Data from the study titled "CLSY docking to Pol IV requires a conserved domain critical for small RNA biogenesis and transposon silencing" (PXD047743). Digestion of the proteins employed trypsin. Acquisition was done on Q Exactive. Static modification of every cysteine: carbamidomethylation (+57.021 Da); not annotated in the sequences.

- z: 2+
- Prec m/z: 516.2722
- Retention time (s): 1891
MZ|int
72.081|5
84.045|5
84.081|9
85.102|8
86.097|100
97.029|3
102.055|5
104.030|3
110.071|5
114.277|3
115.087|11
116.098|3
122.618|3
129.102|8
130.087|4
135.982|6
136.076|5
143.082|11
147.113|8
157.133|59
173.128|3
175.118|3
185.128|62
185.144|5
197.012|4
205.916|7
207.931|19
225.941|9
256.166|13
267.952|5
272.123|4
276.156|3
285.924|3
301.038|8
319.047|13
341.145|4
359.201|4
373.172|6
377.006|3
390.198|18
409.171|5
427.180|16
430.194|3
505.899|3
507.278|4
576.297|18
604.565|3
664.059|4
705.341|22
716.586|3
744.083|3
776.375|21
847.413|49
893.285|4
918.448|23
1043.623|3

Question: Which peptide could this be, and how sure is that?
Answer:
1. LAAAESVNEK (confidence 99%)

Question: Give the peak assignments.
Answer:
* 72.081 = imm(V)
* 84.045 = imm(E-H2O)
* 84.081 = imm(K-NH3)
* 86.097 = imm(L/I)
* 102.055 = imm(E)
* 115.087 = internal-AA-CO
* 129.102 = y1-H2O
* 130.087 = y1-NH3
* 143.082 = internal-AA
* 147.113 = y1
* 157.133 = a2
* 185.128 = b2
* 256.166 = b3
* 272.123 = internal-AAE
* 276.156 = y2
* 373.172 = y3-NH3
* 390.198 = y3
* 430.194 = internal-ESVN
* 576.297 = y5
* 705.341 = y6
* 776.375 = y7
* 847.413 = y8
* 918.448 = y9

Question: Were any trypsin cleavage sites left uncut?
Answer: None present.

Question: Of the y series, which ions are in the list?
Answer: y1, y2, y3, y5, y6, y7, y8 and y9.

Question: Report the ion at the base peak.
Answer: m/z 86.097, ion imm(L/I), the immonium ion of leucine or isoleucine.